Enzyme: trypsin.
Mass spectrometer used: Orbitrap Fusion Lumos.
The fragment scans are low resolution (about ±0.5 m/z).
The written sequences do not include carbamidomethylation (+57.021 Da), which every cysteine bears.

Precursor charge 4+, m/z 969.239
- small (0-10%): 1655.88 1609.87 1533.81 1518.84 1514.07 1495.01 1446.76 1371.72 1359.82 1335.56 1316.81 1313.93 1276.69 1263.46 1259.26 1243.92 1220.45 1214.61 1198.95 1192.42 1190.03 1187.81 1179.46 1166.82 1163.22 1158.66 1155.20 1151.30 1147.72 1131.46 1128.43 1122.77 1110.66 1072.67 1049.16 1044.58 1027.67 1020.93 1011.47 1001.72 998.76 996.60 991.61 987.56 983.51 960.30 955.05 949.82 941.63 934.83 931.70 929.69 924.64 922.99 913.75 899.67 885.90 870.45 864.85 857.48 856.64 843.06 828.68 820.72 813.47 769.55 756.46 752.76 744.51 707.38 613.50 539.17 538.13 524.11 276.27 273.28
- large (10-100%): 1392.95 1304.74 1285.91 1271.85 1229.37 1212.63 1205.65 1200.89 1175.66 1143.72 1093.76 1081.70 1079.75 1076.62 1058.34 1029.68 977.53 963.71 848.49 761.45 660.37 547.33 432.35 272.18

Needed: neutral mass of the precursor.
(m/z − 1.00728) × 4 = 3872.927 Da.

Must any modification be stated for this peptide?
No, nothing to report.

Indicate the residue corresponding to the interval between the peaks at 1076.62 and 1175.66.
The match is valine (V): gap 99.04, residue mass 99.07.

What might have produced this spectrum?
ISTNDRYLIVPMDHGLTMGAVDGLVDIESTIDGVTR - 0.99

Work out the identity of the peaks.
276.27 (y2); 432.35 (y4); 547.33 (y5); 660.37 (y6); 761.45 (y7); 848.49 (y8); 977.53 (y9); 1205.65 (y11); 1304.74 (y12); 1081.70 (y21^2); 1076.62 (b9); 1175.66 (b10); 1518.84 (b13); 1655.88 (b14); 913.75 (b16^2); 1029.68 (b18^2); 1058.34 (b19^2); 1093.76 (b20^2); 1200.89 (b22^2); 1229.37 (b23^2); 1285.91 (b24^2); 1335.56 (b25^2); 1392.95 (b26^2); 1158.66 (b10-17); 963.71 (b8 or b17^2)

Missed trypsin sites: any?
Count: 1. Location: after R6.

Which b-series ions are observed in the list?
b9, b10, b13, b14, b16, b18, b19, b20, b22, b23, b24, b25 and b26.

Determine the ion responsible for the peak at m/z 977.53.
The ion y9 gives the peak at m/z 977.53; it corresponds to the last 9 residues (ESTIDGVTR), charge 1+.

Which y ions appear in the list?
y2, y4, y5, y6, y7, y8, y9, y11, y12 and y21.